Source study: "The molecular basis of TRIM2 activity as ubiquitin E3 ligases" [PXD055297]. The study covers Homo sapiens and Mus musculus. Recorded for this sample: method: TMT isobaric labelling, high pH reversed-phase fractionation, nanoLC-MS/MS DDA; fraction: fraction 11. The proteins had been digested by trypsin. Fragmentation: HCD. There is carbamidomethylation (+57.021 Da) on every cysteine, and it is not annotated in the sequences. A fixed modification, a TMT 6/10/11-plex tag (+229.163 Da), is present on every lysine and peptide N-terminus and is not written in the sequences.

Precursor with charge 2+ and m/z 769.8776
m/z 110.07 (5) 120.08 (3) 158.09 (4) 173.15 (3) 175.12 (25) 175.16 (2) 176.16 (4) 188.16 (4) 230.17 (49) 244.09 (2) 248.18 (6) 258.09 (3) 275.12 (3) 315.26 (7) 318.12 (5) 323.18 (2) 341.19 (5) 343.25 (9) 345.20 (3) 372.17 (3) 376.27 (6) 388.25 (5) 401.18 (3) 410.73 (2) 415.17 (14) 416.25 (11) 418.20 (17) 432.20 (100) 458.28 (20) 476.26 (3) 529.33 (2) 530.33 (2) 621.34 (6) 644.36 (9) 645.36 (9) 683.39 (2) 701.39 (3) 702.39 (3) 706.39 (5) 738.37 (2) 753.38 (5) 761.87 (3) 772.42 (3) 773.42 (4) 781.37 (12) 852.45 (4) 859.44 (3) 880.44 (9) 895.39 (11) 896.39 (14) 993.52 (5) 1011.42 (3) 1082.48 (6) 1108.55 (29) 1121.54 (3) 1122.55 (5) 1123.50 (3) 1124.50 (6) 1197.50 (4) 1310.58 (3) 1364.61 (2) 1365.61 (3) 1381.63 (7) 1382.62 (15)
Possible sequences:
1. WLDGASFDNER (confidence 99%)
Mods: only the fixed ones
Calculated mass: 1537.7364 Da
Mass error: +2.8 ppm
Share of listed intensity explained: 30%
Ion assignments: 120.08 = imm(F) | 158.09 = y1-NH3 | 175.12 = y1 | 230.17 = intact tag | 388.25 = a1 | 401.18 = y3-NH3 | 416.25 = b1 | 418.20 = y3 | 529.33 = b2 | 644.36 = b3 | 701.39 = b4 | 772.42 = b5 | 859.44 = b6 | 895.39 = y8 | 1121.54 = b8 | 1123.50 = y10 | 1364.61 = b10 | 1365.61 = b10 M+1